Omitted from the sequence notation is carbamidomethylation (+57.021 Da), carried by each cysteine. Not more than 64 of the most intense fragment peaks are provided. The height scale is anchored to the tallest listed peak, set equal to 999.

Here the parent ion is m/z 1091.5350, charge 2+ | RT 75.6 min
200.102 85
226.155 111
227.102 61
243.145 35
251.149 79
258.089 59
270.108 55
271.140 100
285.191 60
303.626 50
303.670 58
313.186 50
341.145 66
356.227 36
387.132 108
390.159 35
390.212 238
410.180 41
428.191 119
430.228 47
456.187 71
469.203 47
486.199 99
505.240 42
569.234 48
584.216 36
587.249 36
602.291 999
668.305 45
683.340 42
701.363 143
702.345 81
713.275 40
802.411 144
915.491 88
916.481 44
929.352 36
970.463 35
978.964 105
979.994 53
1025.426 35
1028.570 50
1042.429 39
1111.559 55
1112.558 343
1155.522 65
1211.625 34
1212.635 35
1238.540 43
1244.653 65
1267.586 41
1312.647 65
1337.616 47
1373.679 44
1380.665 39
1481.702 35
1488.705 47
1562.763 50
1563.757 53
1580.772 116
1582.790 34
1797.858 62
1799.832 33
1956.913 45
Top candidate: PKPENQDESELLTVPDGWK
Assignment confidence: 99%
Chemical formula: C96H148N24O34; Explained intensity: 56%; Cleavages seen: 11 of 18; Protein: KRR1 small subunit processome component homolog (KRR1, Q13601); Organism: Homo sapiens; Observed mass: 2181.055 Da
Ion assignments:
- y3, 390.212
- y4, 505.240
- y5, 602.291
- y6, 701.363
- y7, 802.411
- y8, 915.491
- y9, 1028.570
- y11, 1244.653
- y12, 1373.679
- y13, 1488.705
- y17, 1956.913
- y17^2+, 978.964
- b2, 226.155
- b11, 1267.586
- b12, 1380.665
- b13, 1481.702
- b14, 1580.772
- y6-H2O, 683.340
- y17-NH3^2+, 970.463
- b10-NH3^2+, 569.234
- b14-H2O, 1562.763
- b14-NH3, 1563.757
- int(PE), 227.102
- int(PDG), 270.108
- int(PEN), 341.145
- int(PDGW), 456.187
- int(PENQ), 469.203
- int(PENQDE), 713.275

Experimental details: Species listed for the study: Caenorhabditis elegans and Homo sapiens. Enzyme used for proteolysis: trypsin. Fragmentation was carried out by HCD, with Q Exactive HF as the instrument.